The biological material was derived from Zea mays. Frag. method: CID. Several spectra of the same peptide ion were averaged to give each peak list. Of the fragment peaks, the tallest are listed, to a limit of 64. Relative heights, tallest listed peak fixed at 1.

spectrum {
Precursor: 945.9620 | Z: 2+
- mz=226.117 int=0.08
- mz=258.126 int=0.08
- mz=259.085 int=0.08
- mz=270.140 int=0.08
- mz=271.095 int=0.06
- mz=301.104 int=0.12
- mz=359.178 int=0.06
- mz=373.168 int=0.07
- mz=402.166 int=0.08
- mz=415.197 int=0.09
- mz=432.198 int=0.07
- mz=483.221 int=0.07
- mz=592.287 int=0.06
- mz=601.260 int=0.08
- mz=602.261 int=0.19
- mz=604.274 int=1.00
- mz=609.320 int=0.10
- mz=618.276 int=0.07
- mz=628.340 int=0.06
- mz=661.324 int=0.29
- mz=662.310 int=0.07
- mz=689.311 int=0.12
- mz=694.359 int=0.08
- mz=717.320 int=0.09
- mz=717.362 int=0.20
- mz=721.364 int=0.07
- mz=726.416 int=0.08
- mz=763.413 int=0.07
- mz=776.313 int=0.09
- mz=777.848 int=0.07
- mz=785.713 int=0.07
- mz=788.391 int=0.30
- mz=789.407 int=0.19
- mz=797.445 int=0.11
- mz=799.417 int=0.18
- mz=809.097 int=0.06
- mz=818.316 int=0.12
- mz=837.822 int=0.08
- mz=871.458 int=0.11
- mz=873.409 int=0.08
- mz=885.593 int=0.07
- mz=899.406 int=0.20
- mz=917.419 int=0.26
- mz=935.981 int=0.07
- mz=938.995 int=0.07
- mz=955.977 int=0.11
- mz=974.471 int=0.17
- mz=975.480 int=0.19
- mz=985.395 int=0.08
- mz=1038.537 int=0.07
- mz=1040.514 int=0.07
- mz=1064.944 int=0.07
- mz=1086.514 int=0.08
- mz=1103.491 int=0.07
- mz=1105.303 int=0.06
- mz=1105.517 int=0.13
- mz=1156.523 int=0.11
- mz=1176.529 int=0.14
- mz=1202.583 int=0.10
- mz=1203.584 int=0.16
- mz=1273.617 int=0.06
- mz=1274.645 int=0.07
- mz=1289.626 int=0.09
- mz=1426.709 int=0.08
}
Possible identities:
* SGSSLWADLWAIPC[+57.0215]ATR (0.90)
Stretches of unproven order: S1-L5, D8-L9, P13-R17
Peak identities: 301.104: b4-H2O | 432.198: b5 | 604.274: y5 | 618.276: b6 | 661.324: a7 | 689.311: b7 | 717.362: y6 | 788.391: y7 | 789.407: y7 iso1 | 899.406: b9-H2O | 917.419: b9 | 974.471: y8 | 975.480: y8 iso1 | 1103.491: b10 | 1156.523: b11-H2O | 1202.583: y10 | 1273.617: y11